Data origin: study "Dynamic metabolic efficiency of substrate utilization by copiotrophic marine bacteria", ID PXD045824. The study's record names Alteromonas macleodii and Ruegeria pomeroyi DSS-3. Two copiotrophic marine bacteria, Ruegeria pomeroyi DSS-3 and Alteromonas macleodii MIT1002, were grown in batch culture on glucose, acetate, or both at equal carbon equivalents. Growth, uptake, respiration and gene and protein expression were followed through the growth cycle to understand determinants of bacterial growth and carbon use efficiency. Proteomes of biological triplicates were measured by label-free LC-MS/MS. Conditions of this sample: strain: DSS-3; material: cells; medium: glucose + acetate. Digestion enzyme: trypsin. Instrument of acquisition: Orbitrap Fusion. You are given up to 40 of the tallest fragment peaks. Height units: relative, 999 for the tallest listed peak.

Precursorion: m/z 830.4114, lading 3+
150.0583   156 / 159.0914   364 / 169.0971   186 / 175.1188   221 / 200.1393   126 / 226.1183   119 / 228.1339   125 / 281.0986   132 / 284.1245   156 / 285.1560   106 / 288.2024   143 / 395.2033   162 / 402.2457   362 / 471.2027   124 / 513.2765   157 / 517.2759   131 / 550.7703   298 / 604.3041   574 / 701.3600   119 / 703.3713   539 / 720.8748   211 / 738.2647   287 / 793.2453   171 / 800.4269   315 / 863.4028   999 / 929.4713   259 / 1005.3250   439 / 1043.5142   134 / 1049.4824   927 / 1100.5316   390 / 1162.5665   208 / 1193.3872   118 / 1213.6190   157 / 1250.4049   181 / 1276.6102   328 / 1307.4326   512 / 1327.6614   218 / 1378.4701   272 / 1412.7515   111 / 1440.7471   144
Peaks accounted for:
ion	m/z
y7	863.4028
y8	1049.4824
y5	604.3041
y6	703.3713
b10	1100.5316
imm W	159.0914
y3	402.2457
y10	1276.6102
b7	800.4269
b10²⁺	550.7703
b8	929.4713
y1	175.1188
b12	1327.6614
b13²⁺	720.8748
y9	1162.5665
b11	1213.6190
b4	513.2765
b13	1440.7471
y2	288.2024
b9	1043.5142
y4	517.2759
int(LN-CO)	200.1393
int(LN)	228.1339
b6	701.3600
a13	1412.7515
int(NGL)	285.1560
Match: IRQDSTVENGLNLWC(+57.02)VSDNLR
ID confidence: confident
Competing matches: -
Mods: carbamidomethylation on C15; Calculated mass: 2488.2129 Da; Precursor error: -0.2 ppm; Intensity explained: 72%; Bond coverage: 16 of 20; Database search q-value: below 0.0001; Order not shown by the fragments: I1-D4, S5-T6